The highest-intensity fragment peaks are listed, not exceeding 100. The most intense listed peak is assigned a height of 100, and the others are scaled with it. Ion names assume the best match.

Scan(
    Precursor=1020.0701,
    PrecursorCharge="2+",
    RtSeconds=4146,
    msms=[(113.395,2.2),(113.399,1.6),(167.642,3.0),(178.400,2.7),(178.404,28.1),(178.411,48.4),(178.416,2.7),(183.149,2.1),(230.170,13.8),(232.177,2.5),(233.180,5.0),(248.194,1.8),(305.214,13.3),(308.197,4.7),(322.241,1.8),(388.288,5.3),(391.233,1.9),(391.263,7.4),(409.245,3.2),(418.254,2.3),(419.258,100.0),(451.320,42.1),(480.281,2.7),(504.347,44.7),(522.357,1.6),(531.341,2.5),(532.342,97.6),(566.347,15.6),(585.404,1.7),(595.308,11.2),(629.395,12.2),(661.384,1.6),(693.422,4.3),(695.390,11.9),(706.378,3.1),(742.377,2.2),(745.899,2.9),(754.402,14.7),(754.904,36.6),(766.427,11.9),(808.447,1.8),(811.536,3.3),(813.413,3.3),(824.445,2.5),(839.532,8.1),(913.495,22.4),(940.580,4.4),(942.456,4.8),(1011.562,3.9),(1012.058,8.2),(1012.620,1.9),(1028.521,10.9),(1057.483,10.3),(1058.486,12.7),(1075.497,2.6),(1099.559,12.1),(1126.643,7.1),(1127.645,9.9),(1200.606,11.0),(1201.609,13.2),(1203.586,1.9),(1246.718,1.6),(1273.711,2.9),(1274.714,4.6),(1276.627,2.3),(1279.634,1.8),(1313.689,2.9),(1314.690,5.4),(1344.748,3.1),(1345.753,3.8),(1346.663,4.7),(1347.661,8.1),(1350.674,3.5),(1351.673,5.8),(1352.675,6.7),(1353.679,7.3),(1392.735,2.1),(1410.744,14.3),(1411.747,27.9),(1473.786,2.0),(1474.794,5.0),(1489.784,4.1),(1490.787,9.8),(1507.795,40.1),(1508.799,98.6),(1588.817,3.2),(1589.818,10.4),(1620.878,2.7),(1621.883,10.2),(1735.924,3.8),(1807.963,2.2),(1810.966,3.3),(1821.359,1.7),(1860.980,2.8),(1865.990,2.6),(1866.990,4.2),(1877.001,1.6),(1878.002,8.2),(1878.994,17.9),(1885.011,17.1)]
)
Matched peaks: {"451.320": "y1 +K[TMTpro]", "566.347": "y2 +D", "695.390": "y3 +E", "766.427": "y4 +A", "913.495": "y5 +F", "1028.521": "y6 +D", "1099.559": "y7 +A", "1200.606": "y8 +T", "1313.689": "y9 +L", "1410.744": "y10 +P", "1507.795": "y11 +P", "754.402": "y11^2+", "1620.878": "y12 +L", "419.258": "b1 +[TMTpro]-N", "532.342": "b2 +L", "629.395": "b3 +P", "839.532": "b5 +PL", "940.580": "b6 +T", "1126.643": "b8 +AD", "1273.711": "b9 +F", "1344.748": "b10 +A", "1473.786": "b11 +E", "1588.817": "b12 +D", "1392.735": "y10-H2O", "1489.784": "y11-H2O", "391.263": "a1", "504.347": "a2", "811.536": "a5", "1011.562": "prec-NH3^2+", "308.197": "internal LPP", "409.245": "internal PPLT", "480.281": "internal PPLTA", "595.308": "internal PPLTAD", "305.214": "intact tag", "1012.058": "prec-NH3^2+ iso1", "1201.609": "y8 iso1", "1345.753": "b10 iso1"}
Leading candidate: [TMTpro]-NLPPLTADFAEDK[TMTpro], high
Modifications: a TMTpro tag on the N-terminus and a TMTpro tag on K13 | Chemical formula: C80[13C]14H149N17[15N]4O28 | Monoisotopic mass: 2038.1232 Da | Precursor mass error: +1.2 ppm | Precursor neutral mass: 2038.126 Da

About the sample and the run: The sample is from Homo sapiens. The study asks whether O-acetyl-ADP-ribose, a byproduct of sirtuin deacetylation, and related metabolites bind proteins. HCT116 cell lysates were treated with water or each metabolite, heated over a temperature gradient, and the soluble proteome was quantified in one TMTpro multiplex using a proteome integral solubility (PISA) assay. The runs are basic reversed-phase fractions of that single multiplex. Conditions of this sample: strain: HCT116; material: cell lysate; extract: soluble fraction after 48-58 °C heat gradient; multiplexed treatments: water control, O-acetyl-ADP-ribose, ADP-ribose, nicotinamide, NAD, AMP (1 mM each). Digested with trypsin. Fragmentation by HCD; spectra measured on Orbitrap Fusion Lumos.